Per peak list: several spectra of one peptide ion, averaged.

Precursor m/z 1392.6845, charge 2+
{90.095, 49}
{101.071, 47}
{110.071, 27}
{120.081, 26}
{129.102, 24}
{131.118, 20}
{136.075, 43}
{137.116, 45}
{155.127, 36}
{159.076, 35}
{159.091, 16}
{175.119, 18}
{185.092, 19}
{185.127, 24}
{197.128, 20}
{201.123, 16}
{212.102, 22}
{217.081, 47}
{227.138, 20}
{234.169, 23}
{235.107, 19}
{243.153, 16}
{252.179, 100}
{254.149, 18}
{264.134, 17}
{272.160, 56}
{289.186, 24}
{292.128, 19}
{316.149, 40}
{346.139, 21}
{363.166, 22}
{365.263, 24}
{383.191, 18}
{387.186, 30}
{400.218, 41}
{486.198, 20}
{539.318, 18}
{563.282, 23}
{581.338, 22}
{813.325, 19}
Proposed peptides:
#1 SALQYAASVAGLM[Carbamidomethyl]ITTECM[Carbamidomethyl]VTD[Carbamidomethyl]LPK	30%
#2 SALQYAASVAGLM[Carbamidomethyl]ITTE[Carbamidomethyl]CM[Carbamidomethyl]VTDLPK	25%
The site of the modification is ambiguous.
Fragment annotation, taking the likeliest candidate:
* 101.07 = imm(Q)
* 129.10 = y1-H2O
* 136.08 = imm(Y)
* 159.08 = b2
* 227.14 = y2-NH3
* 254.15 = b3-H2O
* 272.16 = b3
* 363.17 = int QYA
* 383.19 = b4-NH3
* 387.19 = int TD[Carbamidomethyl]L
* 400.22 = b4
* 563.28 = b5

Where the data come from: The sample was sourced from Escherichia coli. The fragments were produced by HCD.